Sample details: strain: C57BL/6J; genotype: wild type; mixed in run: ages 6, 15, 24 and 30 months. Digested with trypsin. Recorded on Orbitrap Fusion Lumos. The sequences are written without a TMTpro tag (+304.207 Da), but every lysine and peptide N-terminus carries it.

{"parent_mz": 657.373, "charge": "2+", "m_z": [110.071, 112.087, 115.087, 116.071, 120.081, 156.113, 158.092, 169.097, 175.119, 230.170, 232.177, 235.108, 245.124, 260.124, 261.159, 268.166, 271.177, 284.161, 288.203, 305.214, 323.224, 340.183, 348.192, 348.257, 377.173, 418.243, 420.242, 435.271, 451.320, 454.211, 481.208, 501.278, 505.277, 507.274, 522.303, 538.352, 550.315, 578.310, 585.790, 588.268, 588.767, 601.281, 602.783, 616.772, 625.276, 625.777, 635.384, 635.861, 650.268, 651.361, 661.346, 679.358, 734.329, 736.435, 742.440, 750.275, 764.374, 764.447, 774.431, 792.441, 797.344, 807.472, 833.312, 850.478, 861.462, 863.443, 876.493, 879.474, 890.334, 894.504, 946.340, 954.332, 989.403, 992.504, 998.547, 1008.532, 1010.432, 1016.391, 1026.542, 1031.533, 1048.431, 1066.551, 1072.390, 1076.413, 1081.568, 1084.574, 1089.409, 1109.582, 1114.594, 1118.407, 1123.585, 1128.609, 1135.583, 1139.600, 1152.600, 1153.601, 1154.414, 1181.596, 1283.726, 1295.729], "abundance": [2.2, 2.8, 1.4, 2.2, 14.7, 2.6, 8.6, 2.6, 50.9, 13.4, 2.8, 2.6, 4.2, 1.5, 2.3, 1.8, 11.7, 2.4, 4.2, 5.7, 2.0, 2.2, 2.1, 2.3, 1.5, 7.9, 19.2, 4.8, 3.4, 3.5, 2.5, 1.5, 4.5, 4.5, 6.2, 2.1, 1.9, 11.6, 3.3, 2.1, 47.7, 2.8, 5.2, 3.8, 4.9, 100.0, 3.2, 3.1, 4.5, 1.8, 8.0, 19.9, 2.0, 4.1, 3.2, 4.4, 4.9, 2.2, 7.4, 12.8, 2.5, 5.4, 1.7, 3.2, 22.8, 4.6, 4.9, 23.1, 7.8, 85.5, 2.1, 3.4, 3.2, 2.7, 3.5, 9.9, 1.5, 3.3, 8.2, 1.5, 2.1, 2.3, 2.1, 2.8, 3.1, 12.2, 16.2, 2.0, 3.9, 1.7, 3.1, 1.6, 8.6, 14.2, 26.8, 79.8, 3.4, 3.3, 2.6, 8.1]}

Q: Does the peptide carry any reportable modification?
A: No.

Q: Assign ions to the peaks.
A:
| m/z | ion |
|---|---|
| 175.119 | y1 |
| 288.203 | y2 |
| 435.271 | y3 |
| 522.303 | y4 |
| 635.384 | y5 |
| 736.435 | y6 |
| 807.472 | y7 |
| 894.504 | y8 |
| 420.242 | b1 |
| 507.274 | b2 |
| 578.310 | b3 |
| 679.358 | b4 |
| 792.441 | b5 |
| 879.474 | b6 |
| 1026.542 | b7 |
| 158.092 | y1-NH3 |
| 271.177 | y2-NH3 |
| 418.243 | y3-NH3 |
| 505.277 | y4-NH3 |
| 876.493 | y8-H2O |
| 661.346 | b4-H2O |
| 774.431 | b5-H2O |
| 861.462 | b6-H2O |
| 1008.532 | b7-H2O |
| 550.315 | a3 |
| 651.361 | a4 |
| 764.447 | a5 |
| 998.547 | a7 |
| 235.108 | internal SF |
| 260.124 | internal SAT |
| 261.159 | internal FL |
| 348.192 | internal LSF |
| 112.087 | imm. R-NH3 |
| 120.081 | imm. F |
| 305.214 | intact tag |

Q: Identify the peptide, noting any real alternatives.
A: DSATLSFLR [high, 99%]

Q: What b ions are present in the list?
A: b1, b2, b3, b4, b5, b6 and b7.

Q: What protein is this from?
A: UDP-glucuronosyltransferase 1A6 (Ugt1a6, Q64435), residues 132 to 140; the same sequence is also encoded elsewhere (other genes: 2).

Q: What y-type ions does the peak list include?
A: y1, y2, y3, y4, y5, y6, y7 and y8.